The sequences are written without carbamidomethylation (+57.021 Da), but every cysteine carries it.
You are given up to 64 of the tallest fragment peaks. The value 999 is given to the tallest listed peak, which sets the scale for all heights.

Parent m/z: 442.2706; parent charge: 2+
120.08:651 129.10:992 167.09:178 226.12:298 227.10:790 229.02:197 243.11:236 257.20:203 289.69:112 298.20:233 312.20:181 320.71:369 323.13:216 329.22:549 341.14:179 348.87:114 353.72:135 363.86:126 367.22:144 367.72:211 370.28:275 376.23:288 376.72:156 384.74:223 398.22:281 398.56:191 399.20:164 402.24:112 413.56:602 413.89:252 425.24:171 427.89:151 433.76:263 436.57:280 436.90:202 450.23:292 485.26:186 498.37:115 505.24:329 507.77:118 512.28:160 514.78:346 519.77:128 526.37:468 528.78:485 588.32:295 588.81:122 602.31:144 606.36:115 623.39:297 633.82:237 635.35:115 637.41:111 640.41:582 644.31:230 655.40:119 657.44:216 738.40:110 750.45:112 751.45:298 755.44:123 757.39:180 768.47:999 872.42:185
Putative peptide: KKIGVNQP
ID confidence: almost certain
Modified residues: none
Formula: C39H70N12O11
Calculated mass: 882.5287 Da
Mass error: -2.3 ppm
Explained intensity: 36%
Backbone bonds with an ion: 6 of 7
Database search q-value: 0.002
Protein match: T-complex protein 1 subunit beta (CCT2, P78371)
Species: Homo sapiens
Neutral mass: 882.527 Da
Ion assignments:
768.47,b7
227.10,y2-NH3
640.41,b6
526.37,b5
320.71,b6^2
226.12,y2-H2O
751.45,b7-NH3
623.39,b6-NH3
376.23,b7-NH3^2
370.28,b3
433.76,parent-NH3^2
384.74,b7^2
257.20,b2
312.20,b6-NH3^2
341.14,y3-NH3
399.20,GVNQ internal
755.44,y7
750.45,b7-H2O

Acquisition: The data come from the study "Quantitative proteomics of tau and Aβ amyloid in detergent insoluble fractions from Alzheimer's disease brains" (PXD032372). The sample was sourced from Homo sapiens. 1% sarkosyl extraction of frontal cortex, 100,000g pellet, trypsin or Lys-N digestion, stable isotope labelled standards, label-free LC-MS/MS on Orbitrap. Sample conditions: material: frontal cortex; clinical group: Alzheimer's disease. Digestion was done with Lys-N. Instrument: Orbitrap Eclipse (fragmentation by HCD).